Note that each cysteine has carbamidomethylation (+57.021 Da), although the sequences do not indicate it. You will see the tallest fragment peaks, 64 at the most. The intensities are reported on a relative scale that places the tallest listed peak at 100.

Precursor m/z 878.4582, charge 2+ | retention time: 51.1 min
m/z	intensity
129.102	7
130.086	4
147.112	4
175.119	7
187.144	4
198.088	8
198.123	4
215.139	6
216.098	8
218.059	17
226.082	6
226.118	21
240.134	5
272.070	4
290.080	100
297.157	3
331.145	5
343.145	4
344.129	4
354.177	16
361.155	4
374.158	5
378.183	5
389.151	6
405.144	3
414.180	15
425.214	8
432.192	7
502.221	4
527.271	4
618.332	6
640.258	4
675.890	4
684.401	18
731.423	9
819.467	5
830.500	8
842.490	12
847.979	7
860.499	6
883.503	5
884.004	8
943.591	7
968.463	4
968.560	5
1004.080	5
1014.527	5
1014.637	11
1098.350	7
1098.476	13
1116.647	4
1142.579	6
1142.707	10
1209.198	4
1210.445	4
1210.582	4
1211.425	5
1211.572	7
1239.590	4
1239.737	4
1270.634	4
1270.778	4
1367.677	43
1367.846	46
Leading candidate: [+43.0058]-N[+0.9840]MVPQQALVIREGEK, probability 0.45 or ATREQERNRPETIR, probability 0.05
More than one peptide fits the precursor and some of the fragments.
Peak labels for the leading candidate:
129.102	7	y1-H2O
130.086	4	y1-NH3
147.112	4	y1
175.119	7	unknown
187.144	4	unknown
198.088	8	unknown
198.123	4	unknown
215.139	6	unknown
216.098	8	unknown
218.059	17	unknown
226.082	6	unknown
226.118	21	unknown
240.134	5	unknown
272.070	4	b2-H2O
290.080	100	b2
297.157	3	unknown
331.145	5	unknown
343.145	4	unknown
344.129	4	unknown
354.177	16	PQQ internal
361.155	4	a3
374.158	5	unknown
378.183	5	unknown
389.151	6	b3
405.144	3	unknown
414.180	15	unknown
425.214	8	PQQA internal
432.192	7	unknown
502.221	4	unknown
527.271	4	unknown
618.332	6	y5
640.258	4	unknown
675.890	4	unknown
684.401	18	unknown
731.423	9	unknown
819.467	5	unknown
830.500	8	unknown
842.490	12	unknown
847.979	7	unknown
860.499	6	unknown
883.503	5	unknown
884.004	8	unknown
943.591	7	unknown
968.463	4	unknown
968.560	5	unknown
1004.080	5	unknown
1014.527	5	unknown
1014.637	11	unknown
1098.350	7	unknown
1098.476	13	unknown
1116.647	4	unknown
1142.579	6	unknown
1142.707	10	unknown
1209.198	4	unknown
1210.445	4	unknown
1210.582	4	unknown
1211.425	5	unknown
1211.572	7	unknown
1239.590	4	unknown
1239.737	4	unknown
1270.634	4	unknown
1270.778	4	unknown
1367.677	43	unknown
1367.846	46	unknown

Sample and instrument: Species: Homo sapiens. Conditions of this sample: clinical group: histologically normal; time: adult; material: frontal cortex; extract: basic reversed-phase peptide fractionation; method: basic reversed-phase fractionation, LTQ Orbitrap Elite; fraction: 20. The protease used was trypsin. For these spectra the fragmentation method was HCD.